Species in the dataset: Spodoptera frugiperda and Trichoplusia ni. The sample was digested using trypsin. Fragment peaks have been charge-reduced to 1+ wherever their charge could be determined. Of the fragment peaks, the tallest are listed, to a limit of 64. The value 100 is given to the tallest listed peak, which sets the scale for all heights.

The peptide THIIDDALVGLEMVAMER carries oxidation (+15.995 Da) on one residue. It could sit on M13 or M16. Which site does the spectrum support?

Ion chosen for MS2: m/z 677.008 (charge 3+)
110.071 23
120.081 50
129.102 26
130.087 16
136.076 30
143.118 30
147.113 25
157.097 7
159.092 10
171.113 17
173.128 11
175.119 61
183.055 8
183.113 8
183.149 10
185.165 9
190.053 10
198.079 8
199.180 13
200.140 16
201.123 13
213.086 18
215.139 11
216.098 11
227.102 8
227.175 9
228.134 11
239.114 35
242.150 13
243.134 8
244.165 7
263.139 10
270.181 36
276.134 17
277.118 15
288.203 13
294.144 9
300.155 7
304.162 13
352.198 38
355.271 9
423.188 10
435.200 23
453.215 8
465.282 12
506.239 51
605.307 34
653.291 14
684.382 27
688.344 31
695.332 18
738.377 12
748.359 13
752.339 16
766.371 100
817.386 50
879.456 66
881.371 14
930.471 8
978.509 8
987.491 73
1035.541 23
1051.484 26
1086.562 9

y3 at 435.200, y4 at 506.239 and y5 at 605.307 will fit M13 but will not fit M16. The modified site is M13, giving THIIDDALVGLEM[+15.9949]VAMER.

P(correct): 0.99
Assigned peaks: 175.119 y1; 304.162 y2; 435.200 y3; 506.239 y4; 605.307 y5; 752.339 y6; 881.371 y7; 1051.484 y9; 239.114 b2; 352.198 b3; 465.282 b4; 695.332 b6; 766.371 b7; 879.456 b8; 978.509 b9; 1035.541 b10; 688.344 y6-CH4SO; 817.386 y7-CH4SO; 930.471 y8-CH4SO; 987.491 y9-CH4SO; 1086.562 y10-CH4SO; 748.359 b7-H2O; 738.377 a7; 129.102 internal VG-CO; 143.118 internal GL-CO; 157.097 internal VG; 171.113 internal GL; 199.180 internal II-CO; 215.139 internal LE-CO; 227.175 internal II; 243.134 internal LE; 270.181 internal LVG; 300.155 internal DAL; 110.071 Imm-H